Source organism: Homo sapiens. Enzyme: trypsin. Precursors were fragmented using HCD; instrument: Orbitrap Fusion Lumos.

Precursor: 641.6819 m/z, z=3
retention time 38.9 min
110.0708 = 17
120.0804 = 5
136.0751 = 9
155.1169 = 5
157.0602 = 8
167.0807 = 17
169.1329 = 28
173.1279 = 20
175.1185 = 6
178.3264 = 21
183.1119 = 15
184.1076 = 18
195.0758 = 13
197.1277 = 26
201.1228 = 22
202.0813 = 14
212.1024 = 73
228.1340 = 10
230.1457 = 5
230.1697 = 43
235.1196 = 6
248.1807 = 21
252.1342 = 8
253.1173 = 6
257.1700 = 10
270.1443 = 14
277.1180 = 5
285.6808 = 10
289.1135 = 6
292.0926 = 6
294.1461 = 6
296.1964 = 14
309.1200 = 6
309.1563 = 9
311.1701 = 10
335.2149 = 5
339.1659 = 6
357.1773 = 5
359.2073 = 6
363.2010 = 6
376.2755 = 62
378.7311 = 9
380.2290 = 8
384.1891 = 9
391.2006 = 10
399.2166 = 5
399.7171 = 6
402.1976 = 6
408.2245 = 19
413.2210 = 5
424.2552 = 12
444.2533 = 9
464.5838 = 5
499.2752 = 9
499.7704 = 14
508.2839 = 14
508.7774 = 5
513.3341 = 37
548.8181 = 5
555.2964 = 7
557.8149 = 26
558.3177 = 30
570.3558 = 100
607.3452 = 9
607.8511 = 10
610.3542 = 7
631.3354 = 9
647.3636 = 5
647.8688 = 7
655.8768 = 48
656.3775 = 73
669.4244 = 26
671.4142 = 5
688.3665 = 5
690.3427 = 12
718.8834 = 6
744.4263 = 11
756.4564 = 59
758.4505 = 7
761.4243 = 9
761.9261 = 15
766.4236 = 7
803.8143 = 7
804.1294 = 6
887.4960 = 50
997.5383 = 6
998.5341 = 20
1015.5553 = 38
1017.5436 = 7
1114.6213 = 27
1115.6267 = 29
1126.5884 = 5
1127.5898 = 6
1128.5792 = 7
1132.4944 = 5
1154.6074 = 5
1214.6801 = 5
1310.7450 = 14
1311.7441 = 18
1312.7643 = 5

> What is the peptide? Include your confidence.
{"ISSNPNPVVQMSVGHK[TMT6plex]": "near certain, 99%"}

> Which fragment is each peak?
376.2755 = y1, 513.3341 = y2, 257.1700 = y2++, 570.3558 = y3, 285.6808 = y3++, 669.4244 = y4, 335.2149 = y4++, 756.4564 = y5, 378.7311 = y5++, 887.4960 = y6, 444.2533 = y6++, 1015.5553 = y7, 508.2839 = y7++, 1114.6213 = y8, 557.8149 = y8++, 607.3452 = y9++, 1310.7450 = y10, 655.8768 = y10++, 761.4243 = y12++, 201.1228 = b2, 402.1976 = b4, 997.5383 = y7-H2O, 998.5341 = y7-NH3, 499.2752 = y7-H2O++, 499.7704 = y7-NH3++, 647.3636 = y10-NH3++, 183.1119 = b2-H2O, 270.1443 = b3-H2O, 384.1891 = b4-H2O, 173.1279 = a2, 169.1329 = internal PV-CO, 184.1076 = internal NP-CO, 197.1277 = internal PV, 202.0813 = internal SN, 212.1024 = internal NP, 228.1340 = internal VQ, 289.1135 = internal SSN, 296.1964 = internal PVV, 309.1563 = internal PNP, 311.1701 = internal NPV, 408.2245 = internal PNPV, 424.2552 = internal PVVQ, 555.2964 = internal PVVQM, 110.0708 = Imm-H, 230.1697 = intact tag, 558.3177 = y8++ iso1, 607.8511 = y9++ iso1, 647.8688 = y10-NH3++ iso1, 656.3775 = y10++ iso1, 761.9261 = y12++ iso1, 1115.6267 = y8 iso1, 1311.7441 = y10 iso1

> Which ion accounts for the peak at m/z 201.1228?
At m/z 201.1228: b2, corresponding to the first 2 residues (IS), charge 1+.

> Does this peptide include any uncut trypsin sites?
Zero.

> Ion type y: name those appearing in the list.
y1, y2, y3, y4, y5, y6, y7, y8, y9, y10 and y12.

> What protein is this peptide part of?
Extended synaptotagmin-2 (ESYT2, A0FGR8), residues 554 to 569.